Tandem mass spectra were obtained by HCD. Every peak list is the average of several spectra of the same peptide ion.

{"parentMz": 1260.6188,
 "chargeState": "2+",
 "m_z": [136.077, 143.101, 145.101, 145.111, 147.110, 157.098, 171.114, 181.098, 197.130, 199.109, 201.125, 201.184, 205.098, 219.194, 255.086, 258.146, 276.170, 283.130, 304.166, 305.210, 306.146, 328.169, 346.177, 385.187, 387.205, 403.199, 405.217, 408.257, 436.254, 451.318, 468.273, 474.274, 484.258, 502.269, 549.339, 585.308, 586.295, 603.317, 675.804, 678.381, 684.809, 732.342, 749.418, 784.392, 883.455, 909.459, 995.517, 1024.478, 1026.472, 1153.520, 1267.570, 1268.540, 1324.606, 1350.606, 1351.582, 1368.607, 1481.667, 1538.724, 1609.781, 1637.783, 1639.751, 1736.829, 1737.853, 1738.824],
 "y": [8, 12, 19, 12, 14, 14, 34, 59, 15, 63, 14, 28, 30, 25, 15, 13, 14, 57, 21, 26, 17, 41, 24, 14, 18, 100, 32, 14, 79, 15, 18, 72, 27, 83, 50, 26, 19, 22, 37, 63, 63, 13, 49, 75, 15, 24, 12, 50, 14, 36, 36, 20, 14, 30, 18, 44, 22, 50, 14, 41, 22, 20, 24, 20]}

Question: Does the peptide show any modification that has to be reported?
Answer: Yes, it bears an iTRAQ 8-plex tag on the N-terminus and carbamidomethylation on C5.

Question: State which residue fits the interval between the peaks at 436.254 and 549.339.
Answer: Subtraction gives 113.085, which matches the residue mass of leucine or isoleucine (L/I) (113.084).

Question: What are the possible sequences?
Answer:
  [+304.2054]-MIEAC[+57.0215]DENTIGVVPTFGVTY [0.99]

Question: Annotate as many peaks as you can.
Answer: 403.199 -> internal PTFG, 502.269 -> internal PTFGV, 436.254 -> b1, 784.392 -> y7, 678.381 -> b3, 199.109 -> internal PT, 181.098 -> internal PT-H2O, 283.130 -> y2, 1024.478 -> b6, 549.339 -> b2, 1538.724 -> b11, 749.418 -> b4, 1368.607 -> b9, 1637.783 -> b12, 328.169 -> internal PTF-H2O, 1153.520 -> b7, 1267.570 -> b8, 171.114 -> internal IG, 405.217 -> internal TFGV, 205.098 -> internal FG, 1350.606 -> b9-H2O, 305.210 -> cleaved tag, 1737.853 -> b13 isotope, 346.177 -> internal PTF, 909.459 -> b5, 603.317 -> internal PTFGVT, 304.166 -> internal FGV, 1736.829 -> b13, 586.295 -> y5, 1351.582 -> b9-NH3, 306.146 -> internal TFG, 883.455 -> y8, 197.130 -> internal VP, 1609.781 -> a12, 408.257 -> a1, 201.125 -> internal VT, 157.098 -> internal GV, 258.146 -> internal GVT, 136.077 -> immonium Y

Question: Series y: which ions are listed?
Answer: y2, y5, y7 and y8.

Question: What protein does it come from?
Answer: Glutamate decarboxylase alpha (gadA, P69908), residues 194 to 213 (other genes whose proteins hold it: 1).

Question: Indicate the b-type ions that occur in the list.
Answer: b1, b2, b3, b4, b5, b6, b7, b8, b9, b11, b12 and b13.